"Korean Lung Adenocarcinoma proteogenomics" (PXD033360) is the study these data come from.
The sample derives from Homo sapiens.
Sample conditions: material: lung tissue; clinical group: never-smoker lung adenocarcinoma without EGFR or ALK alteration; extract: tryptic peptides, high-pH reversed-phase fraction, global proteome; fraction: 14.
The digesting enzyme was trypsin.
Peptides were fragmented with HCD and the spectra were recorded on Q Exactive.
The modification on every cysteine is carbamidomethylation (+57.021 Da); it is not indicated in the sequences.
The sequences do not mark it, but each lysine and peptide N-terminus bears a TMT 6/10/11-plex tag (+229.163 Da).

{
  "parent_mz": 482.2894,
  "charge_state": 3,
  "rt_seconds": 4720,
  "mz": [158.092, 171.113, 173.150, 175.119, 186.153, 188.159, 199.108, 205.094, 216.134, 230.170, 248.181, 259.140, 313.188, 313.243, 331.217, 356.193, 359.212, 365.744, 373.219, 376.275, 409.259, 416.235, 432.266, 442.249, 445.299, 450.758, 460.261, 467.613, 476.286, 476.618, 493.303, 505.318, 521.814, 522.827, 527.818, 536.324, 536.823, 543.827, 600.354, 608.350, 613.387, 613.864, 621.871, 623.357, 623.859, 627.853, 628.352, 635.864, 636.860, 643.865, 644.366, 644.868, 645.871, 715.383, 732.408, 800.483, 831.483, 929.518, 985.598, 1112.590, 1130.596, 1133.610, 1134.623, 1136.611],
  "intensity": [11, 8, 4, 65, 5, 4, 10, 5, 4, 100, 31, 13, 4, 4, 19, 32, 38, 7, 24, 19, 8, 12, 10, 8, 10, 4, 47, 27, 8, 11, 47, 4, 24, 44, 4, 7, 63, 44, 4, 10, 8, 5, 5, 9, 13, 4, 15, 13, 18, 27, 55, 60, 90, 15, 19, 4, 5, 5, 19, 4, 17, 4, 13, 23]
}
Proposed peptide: ETPASKPTR (prob. 0.99)
PTMs: only the fixed ones | Formula: C57[13C]8H111N15[15N]2O19 | Precursor mass error: +0.9 ppm | Bond coverage: 6 of 8 | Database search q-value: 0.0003 | Protein match: CapZ-interacting protein (RCSD1, Q6JBY9) | Residues: 36-44 | Taxon: Homo sapiens
Peaks accounted for:
230.170,whole tag
175.119,y(1)
536.823,b(6)++
460.261,b(2)
493.303,y(7)++
543.827,y(8)++
359.212,b(1)
356.193,y(3)-NH3
373.219,y(3)
985.598,y(7)
331.217,a(1)
715.383,b(5)
628.352,b(4)
259.140,y(2)-NH3
476.618,p-NH3+++
158.092,y(1)-NH3
199.108,internal TP
432.266,a(2)
445.299,internal SK
442.249,b(2)-H2O
476.286,p-H2O+++
171.113,internal TP-CO
613.387,internal PASK
409.259,y(5)++
365.744,y(4)++
600.354,a(4)
800.483,y(5)-NH3
527.818,b(6)-H2O++